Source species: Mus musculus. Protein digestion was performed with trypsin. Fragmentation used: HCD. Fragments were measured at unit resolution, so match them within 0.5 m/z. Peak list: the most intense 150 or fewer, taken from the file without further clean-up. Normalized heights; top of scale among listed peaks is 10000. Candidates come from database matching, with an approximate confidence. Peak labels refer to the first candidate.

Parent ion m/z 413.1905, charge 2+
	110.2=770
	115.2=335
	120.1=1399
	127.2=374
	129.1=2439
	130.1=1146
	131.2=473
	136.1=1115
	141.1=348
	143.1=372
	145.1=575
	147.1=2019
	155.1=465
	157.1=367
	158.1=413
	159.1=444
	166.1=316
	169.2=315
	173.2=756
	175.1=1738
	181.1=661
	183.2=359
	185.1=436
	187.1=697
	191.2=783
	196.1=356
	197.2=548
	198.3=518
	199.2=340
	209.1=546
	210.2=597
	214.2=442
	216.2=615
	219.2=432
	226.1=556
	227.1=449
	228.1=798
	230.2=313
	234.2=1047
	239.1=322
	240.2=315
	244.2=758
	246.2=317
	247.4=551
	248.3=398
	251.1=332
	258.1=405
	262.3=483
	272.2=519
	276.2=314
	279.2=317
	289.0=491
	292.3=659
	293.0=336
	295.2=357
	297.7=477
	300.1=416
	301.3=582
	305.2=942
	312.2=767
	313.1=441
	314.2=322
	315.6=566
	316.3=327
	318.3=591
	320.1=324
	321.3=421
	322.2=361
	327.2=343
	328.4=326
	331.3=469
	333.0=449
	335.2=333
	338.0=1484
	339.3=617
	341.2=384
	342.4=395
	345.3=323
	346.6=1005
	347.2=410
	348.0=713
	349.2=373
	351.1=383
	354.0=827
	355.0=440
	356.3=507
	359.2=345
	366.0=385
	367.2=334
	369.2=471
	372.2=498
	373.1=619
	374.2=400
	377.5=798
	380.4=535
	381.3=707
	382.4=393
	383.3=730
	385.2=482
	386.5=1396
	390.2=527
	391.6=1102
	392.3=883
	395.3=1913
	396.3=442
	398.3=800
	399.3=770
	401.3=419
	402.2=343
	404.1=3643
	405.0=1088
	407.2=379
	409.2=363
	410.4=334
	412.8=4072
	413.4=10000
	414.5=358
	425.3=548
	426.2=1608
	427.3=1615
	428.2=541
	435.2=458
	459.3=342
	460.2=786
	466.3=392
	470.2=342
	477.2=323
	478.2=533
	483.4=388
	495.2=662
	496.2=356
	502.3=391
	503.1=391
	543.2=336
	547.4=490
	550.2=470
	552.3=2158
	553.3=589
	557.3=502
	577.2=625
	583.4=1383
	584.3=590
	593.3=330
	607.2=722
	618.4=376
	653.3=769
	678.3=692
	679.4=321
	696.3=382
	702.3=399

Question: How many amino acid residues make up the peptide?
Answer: It contains 8 residues.

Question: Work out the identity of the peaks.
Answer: 147.1 [y1], 234.2 [y2], 305.2 [y3], 495.2 [y4], 552.3 [y5], 653.3 [y6], 173.2 [b2], 129.1 [y1-18], 155.1 [b2-18], 145.1 [a2], 246.2 [a3], 404.1 [prec-18^2], 553.3 [y5+i]

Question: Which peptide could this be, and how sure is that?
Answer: DGTGW(kyn)ASK
Certainty: fairly confident, 90%

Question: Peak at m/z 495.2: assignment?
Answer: mz=495.2; ion=y4; description=the last 4 residues (WASK), charge 1+

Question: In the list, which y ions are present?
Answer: y1, y2, y3, y4, y5 and y6.